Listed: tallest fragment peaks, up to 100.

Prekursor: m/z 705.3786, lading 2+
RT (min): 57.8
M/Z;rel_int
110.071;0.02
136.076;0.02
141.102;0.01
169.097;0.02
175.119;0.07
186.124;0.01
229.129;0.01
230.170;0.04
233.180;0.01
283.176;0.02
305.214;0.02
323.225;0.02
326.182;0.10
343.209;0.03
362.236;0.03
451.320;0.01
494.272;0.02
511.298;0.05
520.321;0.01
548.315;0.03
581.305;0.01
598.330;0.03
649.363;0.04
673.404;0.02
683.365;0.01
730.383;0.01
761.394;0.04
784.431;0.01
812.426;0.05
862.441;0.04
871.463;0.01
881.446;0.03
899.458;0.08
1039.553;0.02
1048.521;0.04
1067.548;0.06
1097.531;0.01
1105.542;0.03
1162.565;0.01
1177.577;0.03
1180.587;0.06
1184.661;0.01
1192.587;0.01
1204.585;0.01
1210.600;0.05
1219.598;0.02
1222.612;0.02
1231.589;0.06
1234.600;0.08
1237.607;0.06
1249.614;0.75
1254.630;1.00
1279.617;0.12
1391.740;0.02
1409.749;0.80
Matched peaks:
mz,ion
136.08,imm(Y)
175.12,y1
229.13,y2-NH3
305.21,tag ion
326.18,y3-NH3
343.21,y3
362.24,b1
494.27,y5-NH3
511.30,y5
520.32,a2
548.32,b2
581.31,y6-NH3
598.33,y6
649.36,b3
761.39,y7
784.43,a4
812.43,b4
862.44,y8
871.46,a5
881.45,b5-H2O
899.46,b5
1039.55,a7
1048.52,y9
1067.55,b7
1409.75,p
Best match: [+304.2071]-GWTYSPAPAR (99%)
Molecular formula: C59[13C]7H97N15[15N]2O17 | Calculated monoisotopic mass: 1408.7424 Da | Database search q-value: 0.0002

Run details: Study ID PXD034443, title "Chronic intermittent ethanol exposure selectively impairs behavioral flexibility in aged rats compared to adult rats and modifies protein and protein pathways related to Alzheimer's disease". The sample was sourced from Rattus norvegicus. Recorded for this sample: material: hippocampus; time: young adult (8 weeks old at start); tmt mix: ethanol gavage and water gavage rats; fraction: 8. The digesting enzyme was trypsin. Recorded on Q Exactive HF.